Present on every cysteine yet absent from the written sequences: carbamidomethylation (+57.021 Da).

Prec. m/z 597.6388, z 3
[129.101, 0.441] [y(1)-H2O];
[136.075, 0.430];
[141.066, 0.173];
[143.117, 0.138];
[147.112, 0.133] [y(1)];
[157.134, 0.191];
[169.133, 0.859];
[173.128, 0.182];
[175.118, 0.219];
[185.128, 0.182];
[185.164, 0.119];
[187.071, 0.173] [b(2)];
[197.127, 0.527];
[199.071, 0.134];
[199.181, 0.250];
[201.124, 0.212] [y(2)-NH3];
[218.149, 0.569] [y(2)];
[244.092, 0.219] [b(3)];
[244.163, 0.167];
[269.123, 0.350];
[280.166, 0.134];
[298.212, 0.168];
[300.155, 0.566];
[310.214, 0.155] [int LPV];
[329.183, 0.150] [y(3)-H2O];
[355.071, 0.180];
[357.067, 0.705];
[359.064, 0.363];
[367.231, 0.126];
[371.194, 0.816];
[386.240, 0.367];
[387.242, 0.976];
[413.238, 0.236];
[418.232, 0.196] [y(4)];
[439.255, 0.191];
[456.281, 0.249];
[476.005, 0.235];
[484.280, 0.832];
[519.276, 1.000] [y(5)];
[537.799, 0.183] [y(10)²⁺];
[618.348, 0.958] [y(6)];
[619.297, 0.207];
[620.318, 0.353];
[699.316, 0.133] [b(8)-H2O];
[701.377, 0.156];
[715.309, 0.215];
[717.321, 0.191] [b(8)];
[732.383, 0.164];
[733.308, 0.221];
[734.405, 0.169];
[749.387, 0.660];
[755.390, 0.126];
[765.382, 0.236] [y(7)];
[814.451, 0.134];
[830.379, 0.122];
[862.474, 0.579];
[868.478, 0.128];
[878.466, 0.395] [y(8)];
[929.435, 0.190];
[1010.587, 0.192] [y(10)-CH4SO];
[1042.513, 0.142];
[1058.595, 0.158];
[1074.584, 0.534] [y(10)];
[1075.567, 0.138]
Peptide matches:
1. ADGAMSALPVLM(+15.99)VTAEAK: 85%
2. ADGAM(+15.99)SALPVLMVTAEAK: 10%
These differ only in where the modification sits.
PTMs: oxidation on M12; Monoisotopic mass: 1789.8954 Da; Error: -0.5 ppm; Explained intensity: 30%; Neutral mass: 1789.895 Da

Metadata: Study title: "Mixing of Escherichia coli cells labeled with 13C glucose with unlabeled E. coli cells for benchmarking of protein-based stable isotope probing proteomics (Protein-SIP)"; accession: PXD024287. Origin (species): Escherichia coli. Experimental condition: strain: K-12; material: cell pellet; medium: M9 minimal medium with glucose. The proteins underwent trypsin digestion. The instrument was Q Exactive Plus, and the fragmentation method was HCD.